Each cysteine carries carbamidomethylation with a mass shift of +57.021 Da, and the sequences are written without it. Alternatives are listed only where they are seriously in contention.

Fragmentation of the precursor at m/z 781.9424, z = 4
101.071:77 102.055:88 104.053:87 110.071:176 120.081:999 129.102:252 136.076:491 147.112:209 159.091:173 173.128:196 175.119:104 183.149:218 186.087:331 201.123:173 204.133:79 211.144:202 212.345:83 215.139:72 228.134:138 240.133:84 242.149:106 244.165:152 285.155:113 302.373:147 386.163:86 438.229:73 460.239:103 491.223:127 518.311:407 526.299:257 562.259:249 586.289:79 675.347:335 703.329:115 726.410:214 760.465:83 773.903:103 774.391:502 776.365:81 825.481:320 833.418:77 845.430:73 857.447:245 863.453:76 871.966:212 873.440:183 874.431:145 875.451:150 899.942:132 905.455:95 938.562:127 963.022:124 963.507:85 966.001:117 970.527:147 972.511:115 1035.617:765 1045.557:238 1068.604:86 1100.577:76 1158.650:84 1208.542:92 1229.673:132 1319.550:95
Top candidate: (pyro)-QLHEAIVTLGLAKPSSNISFPLVTVHLEK [very high, 99%]
Formula: C144H234N36O41
Mass error: +2.3 ppm
Cleavages seen: 15 of 28
Neutral mass: 3123.740 Da
Peak labels:
* 101.071 = imm. Q
* 102.055 = imm. E
* 110.071 = imm. H
* 120.081 = imm. F
* 129.102 = y1-H2O
* 147.112 = y1
* 173.128 = int VT-CO
* 183.149 = int PL-CO
* 201.123 = int VT
* 211.144 = int PL
* 215.139 = int TL
* 228.134 = int NI
* 242.149 = int GLA
* 386.163 = int PSSN
* 438.229 = b8++
* 491.223 = b4
* 518.311 = y9++
* 526.299 = y4
* 562.259 = b5
* 675.347 = b6
* 726.410 = y6
* 774.391 = b7
* 825.481 = y7
* 857.447 = b8-H2O
* 863.453 = b17-NH3++
* 871.966 = b17++
* 875.451 = b8
* 938.562 = y8
* 963.022 = b19-H2O++
* 963.507 = b19-NH3++
* 970.527 = b9-H2O
* 1035.617 = y9
* 1045.557 = b10
* 1158.650 = b11
* 1229.673 = b12

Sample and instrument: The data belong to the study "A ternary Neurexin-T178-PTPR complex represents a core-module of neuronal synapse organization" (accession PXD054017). Organisms in this study: Mus musculus and Rattus norvegicus. The proteins underwent trypsin digestion. MS/MS fragmentation: HCD.